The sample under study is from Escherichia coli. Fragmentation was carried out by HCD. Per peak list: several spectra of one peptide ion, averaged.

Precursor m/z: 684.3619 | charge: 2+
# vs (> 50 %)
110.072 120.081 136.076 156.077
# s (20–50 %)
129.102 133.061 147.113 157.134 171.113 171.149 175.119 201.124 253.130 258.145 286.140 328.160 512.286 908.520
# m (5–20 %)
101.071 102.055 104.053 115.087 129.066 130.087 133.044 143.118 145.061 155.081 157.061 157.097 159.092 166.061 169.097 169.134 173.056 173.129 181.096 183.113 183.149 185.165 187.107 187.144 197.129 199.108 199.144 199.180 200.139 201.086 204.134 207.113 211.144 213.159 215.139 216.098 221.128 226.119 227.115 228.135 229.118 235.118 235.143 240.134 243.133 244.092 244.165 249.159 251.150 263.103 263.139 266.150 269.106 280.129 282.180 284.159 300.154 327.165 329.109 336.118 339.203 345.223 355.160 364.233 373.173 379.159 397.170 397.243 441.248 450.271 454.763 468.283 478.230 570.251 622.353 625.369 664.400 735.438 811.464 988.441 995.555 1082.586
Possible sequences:
#1 DGLSSPSVLALTAH | confident, 99%
Modifications: none
Theoretical neutral mass: 1366.7092 Da
Share of listed intensity explained: 32%
Bond coverage: 11 of 13
From protein: Protein MalY (malY, P23256)
Location: 264-277
Protein's organism: Escherichia coli
Order not shown by the fragments: D1-G2, S7-V8
Marked peaks:
110.072	imm(H)
145.061	a2
156.077	y1
173.056	b2
227.115	y2
258.145	a3
266.150	int. PSV-H2O
284.159	int. PSV
286.140	b3
328.160	y3
355.160	b4-H2O
373.173	b4
397.243	int. PSVL
441.248	y4
454.763	y9 2+
468.283	int. PSVLA
512.286	y5
625.369	y6
811.464	y8
908.520	y9
995.555	y10
1082.586	y11